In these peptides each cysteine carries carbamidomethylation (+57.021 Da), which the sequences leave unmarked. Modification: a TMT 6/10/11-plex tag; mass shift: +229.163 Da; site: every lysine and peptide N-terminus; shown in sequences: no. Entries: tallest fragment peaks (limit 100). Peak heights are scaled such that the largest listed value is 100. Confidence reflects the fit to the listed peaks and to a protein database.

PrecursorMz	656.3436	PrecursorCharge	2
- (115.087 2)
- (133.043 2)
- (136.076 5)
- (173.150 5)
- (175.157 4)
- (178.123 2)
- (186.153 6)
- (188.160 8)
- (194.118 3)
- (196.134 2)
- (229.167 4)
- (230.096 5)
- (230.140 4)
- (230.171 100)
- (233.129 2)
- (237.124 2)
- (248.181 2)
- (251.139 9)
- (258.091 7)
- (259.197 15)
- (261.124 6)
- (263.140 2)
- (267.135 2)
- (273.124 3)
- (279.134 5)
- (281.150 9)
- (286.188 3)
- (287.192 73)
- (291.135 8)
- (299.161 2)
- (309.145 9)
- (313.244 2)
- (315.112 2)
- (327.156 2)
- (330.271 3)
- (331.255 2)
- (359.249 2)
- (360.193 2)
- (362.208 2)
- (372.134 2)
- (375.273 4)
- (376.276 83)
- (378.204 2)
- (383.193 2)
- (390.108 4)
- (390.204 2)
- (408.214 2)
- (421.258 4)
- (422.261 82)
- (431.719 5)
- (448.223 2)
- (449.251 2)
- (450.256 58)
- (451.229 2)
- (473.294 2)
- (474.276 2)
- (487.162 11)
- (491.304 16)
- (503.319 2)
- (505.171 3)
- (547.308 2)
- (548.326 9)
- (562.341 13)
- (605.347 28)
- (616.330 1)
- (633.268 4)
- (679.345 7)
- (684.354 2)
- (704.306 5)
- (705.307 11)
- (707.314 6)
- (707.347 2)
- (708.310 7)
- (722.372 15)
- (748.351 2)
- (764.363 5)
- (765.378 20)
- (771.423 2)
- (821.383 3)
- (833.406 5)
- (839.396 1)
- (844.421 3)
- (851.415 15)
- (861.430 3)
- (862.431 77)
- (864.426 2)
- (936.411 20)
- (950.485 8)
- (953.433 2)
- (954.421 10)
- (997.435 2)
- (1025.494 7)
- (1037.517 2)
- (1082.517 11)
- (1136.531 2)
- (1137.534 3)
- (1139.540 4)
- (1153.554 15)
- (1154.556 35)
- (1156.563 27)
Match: GYPCGGN(deam)K (confidence 0.99)
Chemical formula: C51[13C]8H92N12[15N]2O17S
Intensity explained: 66%
Bond coverage: 7 of 7
Taxon: Mus musculus
Measured neutral mass: 1310.673 Da
Stretches of unproven order: none
Peak assignments:
- tag ion, 230.171
- y1, 376.276
- a2, 422.261
- y6, 862.431
- b1, 287.192
- b2, 450.256
- y4, 605.347
- y5, 765.378
- b7, 936.411
- y2, 491.304
- a1, 259.197
- int. PCGGN(deam), 487.162
- y3, 548.326
- int. PC, 258.091
- y7, 1025.494
- a4, 679.345
- int. YP, 261.124
- y6^2, 431.719
- int. PC-28, 230.096
- imm Y, 136.076
- b5, 764.363
- int. CGGN(deam), 390.108
- b6, 821.383
- b3, 547.308
- imm C(cam), 133.043
- int. PCGG, 372.134
- b4, 707.347
- y1-17, 359.249
- y2-18, 473.294
- int. YP-28, 233.129
- y5-17, 748.351
- int. PCG, 315.112
- y5^2, 383.193
- y2-17, 474.276

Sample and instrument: Source species: Mus musculus. Conditions of this sample: strain: C57BL/6J; material: pancreatic islets.